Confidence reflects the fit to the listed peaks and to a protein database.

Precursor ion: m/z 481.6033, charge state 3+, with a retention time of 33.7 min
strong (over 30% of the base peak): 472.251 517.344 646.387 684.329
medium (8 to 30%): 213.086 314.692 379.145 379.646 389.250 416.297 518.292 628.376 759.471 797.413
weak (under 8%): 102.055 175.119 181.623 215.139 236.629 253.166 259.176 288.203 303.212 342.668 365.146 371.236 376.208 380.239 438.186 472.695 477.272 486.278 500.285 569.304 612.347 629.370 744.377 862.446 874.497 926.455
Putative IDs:
1) IRSDPDLETLRK	99%
Theoretical neutral mass: 1441.7889 Da; Precursor error: -0.6 ppm; Share of listed intensity explained: 82%; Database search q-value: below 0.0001; Observed mass: 1441.788 Da; Order not fixed by the main ion series: I1-D4, R11-K12
Annotation: 303.21: y2; 416.30: y3; 517.34: y4; 259.18: y4++; 646.39: y5; 759.47: y6; 380.24: y6++; 874.50: y7; 486.28: y8++; 472.25: b4; 236.63: b4++; 569.30: b5; 684.33: b6; 342.67: b6++; 797.41: b7; 926.46: b8; 628.38: y5-H2O; 314.69: y5-H2O++; 371.24: y6-H2O++; 477.27: y8-H2O++; 253.17: b2-NH3; 213.09: int(DP); 215.14: int(TL); 500.29: int(ETLR); 102.06: imm(E)

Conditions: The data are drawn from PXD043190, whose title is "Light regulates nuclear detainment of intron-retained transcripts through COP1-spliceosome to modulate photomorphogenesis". Species: Arabidopsis thaliana. The study asks how light and the E3 ligase COP1 control intron retention and nuclear detainment of intron-retained transcripts through the spliceosome during Arabidopsis seedling photomorphogenesis. For this proteomics part, tagged dominant cop1-6 suppressor proteins (DCS1–DCS6) were immunoprecipitated from overexpression lines, and co-purified proteins were identified to define the DCS interactomes and their links to the spliceosome. Sample conditions: genotype: DCS1 overexpression (YFP tag); treatment: immunoprecipitation bait DCS1 (YFP tag). Proteolysis: trypsin. Note that the data were acquired on Orbitrap Fusion with HCD fragmentation.